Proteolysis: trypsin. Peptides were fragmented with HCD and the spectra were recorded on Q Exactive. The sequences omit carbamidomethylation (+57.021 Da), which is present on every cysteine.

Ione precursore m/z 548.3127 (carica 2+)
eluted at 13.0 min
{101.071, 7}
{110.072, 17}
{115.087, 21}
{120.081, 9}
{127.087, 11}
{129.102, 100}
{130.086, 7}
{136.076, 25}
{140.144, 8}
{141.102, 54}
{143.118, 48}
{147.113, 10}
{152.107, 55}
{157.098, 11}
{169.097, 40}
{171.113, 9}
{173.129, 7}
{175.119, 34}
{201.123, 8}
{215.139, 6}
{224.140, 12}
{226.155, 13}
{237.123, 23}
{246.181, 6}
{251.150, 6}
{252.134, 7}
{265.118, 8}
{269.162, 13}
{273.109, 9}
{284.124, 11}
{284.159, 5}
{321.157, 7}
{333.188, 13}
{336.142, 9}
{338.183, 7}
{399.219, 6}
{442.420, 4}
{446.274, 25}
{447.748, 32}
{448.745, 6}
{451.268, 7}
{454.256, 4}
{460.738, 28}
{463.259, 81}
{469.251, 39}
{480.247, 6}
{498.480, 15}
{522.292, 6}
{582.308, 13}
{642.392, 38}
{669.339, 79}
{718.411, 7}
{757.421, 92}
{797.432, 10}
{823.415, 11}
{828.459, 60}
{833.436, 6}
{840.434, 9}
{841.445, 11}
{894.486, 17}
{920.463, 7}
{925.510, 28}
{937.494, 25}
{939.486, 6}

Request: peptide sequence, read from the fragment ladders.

Precursor m/z 548.3127 at 2+ works out to 1094.611 Da neutral mass.

y series, C-terminal end first, starting from the mass of water plus a proton (19.018):
y1 175.119: +156.101 = R
y3 333.188: +158.069 = maybe A + S, or G + T; order not shown
y4 446.274: +113.086 = L/I
y ion 642.392: +196.118 = maybe P + V; order not shown
y ion 757.421: +115.029 = D
y ion 828.459: +71.038 = A
y ion 925.510: +97.051 = P
The gap from the last y ion to the whole peptide (MH+) is 170.11, which corresponds to maybe A + V, or G + L/I; order not shown

The steps fix [gap 170.11]PAD[gap 196.118]L[gap 158.069]R, where a mass stands for residues that they leave open. L stands for leucine or isoleucine, which have the same mass.

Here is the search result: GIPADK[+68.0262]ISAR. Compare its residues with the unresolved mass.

GI weighs 170.106, for the gap of 170.11.
K[+68.0262] weighs 196.121, for the gap of 196.118.
SA weighs 158.069, for the gap of 158.069.
Calculated mass 1094.608 Da; observed 1094.611 Da.

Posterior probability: 0.99
Annotation:
a2	143.118
b2	171.113
y1	175.119
int PAD	284.124
y3	333.188
y4	446.274
y8-H2O^2	454.256
y8^2	463.259
int PADK[+68.0262]	480.247
y5	642.392
y6	757.421
y7	828.459
b8-NH3	833.436
y8	925.510